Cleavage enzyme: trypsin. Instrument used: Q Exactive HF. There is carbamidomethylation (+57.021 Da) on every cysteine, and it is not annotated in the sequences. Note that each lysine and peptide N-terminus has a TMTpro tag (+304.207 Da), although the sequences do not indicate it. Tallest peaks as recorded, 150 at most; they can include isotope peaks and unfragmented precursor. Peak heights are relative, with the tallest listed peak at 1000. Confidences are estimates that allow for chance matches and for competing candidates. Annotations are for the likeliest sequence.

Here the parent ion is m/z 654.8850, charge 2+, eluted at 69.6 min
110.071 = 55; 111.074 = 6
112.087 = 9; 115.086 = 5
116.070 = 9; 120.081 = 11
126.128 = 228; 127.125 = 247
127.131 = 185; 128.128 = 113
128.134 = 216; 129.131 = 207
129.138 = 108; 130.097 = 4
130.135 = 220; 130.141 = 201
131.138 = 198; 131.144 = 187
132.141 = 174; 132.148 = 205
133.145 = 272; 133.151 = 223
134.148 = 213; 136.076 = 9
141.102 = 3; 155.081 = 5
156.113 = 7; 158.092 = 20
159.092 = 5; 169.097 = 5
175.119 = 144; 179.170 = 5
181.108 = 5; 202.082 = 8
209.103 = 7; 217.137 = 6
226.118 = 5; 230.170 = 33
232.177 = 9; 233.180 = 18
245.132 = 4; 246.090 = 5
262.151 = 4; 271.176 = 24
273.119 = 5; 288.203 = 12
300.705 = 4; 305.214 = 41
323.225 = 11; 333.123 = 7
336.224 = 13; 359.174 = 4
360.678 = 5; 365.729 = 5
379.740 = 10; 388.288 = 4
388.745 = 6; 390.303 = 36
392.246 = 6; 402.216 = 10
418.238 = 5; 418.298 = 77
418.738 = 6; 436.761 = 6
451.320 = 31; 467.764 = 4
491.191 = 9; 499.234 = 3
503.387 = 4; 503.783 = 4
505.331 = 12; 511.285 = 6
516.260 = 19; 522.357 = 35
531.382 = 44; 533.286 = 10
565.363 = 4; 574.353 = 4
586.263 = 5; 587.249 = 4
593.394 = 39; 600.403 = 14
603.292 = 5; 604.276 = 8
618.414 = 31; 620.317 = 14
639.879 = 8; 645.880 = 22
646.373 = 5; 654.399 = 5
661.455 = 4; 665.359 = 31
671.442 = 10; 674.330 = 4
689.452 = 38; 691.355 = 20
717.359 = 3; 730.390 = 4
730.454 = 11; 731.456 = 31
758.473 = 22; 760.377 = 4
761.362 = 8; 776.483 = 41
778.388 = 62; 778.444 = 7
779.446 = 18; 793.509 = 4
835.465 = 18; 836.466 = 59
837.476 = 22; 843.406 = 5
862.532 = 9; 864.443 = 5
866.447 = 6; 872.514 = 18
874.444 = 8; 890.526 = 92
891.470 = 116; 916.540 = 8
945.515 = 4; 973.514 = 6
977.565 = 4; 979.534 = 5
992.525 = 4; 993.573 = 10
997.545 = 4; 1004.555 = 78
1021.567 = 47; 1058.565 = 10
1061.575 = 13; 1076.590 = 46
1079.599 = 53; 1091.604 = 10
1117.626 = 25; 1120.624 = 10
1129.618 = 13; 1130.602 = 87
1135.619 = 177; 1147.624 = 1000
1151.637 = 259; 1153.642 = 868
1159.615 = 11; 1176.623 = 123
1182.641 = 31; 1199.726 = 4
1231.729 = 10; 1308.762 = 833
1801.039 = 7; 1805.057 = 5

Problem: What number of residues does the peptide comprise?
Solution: The peptide is 9 residues long.

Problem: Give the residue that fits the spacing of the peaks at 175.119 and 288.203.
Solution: That is a gap of 113.084, so it matches leucine or isoleucine (L/I) (residue mass 113.084).

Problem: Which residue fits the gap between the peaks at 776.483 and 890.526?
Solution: The distance between the peaks is 114.043, which fits the residue mass of asparagine (N), 114.043.

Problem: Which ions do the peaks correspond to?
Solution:
imm. R-NH3: 112.087
tag reporter: 126.128
tag reporter: 127.125
tag reporter: 127.131
tag reporter: 128.128
tag reporter: 128.134
tag reporter: 129.131
tag reporter: 129.138
tag reporter: 130.135
tag reporter: 130.141
tag reporter: 131.138
tag reporter: 131.144
tag reporter: 132.141
tag reporter: 132.148
tag reporter: 133.145
tag reporter: 133.151
tag reporter: 134.148
y1-NH3: 158.092
y1: 175.119
y2-NH3: 271.176
internal ASN: 273.119
y2: 288.203
intact tag: 305.214
internal SNM: 333.123
internal NML: 359.174
a1: 390.303
y3-NH3: 402.216
b1: 418.298
a2: 503.387
y4-NH3: 516.260
b2: 531.382
y4: 533.286
b3-H2O: 600.403
y5-NH3: 603.292
b3: 618.414
y5: 620.317
precursor-H2O^2: 645.880
precursor-NH3^2: 646.373
a4: 661.455
b4-H2O: 671.442
y6-NH3: 674.330
b4: 689.452
y6: 691.355
b5-H2O: 758.473
y7-H2O: 760.377
y7-NH3: 761.362
b5: 776.483
y7: 778.388
a6: 862.532
b6-H2O: 872.514
y8-NH3: 874.444
b6: 890.526
y8: 891.470
a7: 993.573
b7: 1021.567
b8-NH3: 1117.626
precursor: 1308.762

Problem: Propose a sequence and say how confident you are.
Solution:
* LLSASNMLR | very strong, 99%

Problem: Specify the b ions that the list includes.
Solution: b1, b2, b3, b4, b5, b6 and b7.

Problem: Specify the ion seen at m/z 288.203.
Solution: The identity of the m/z 288.203 peak is y2: the last 2 residues (LR), charge 1+.

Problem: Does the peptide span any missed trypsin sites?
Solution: No site was missed.

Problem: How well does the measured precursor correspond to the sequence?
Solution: Theoretical m/z = 654.8851, thus error = -0.1 ppm.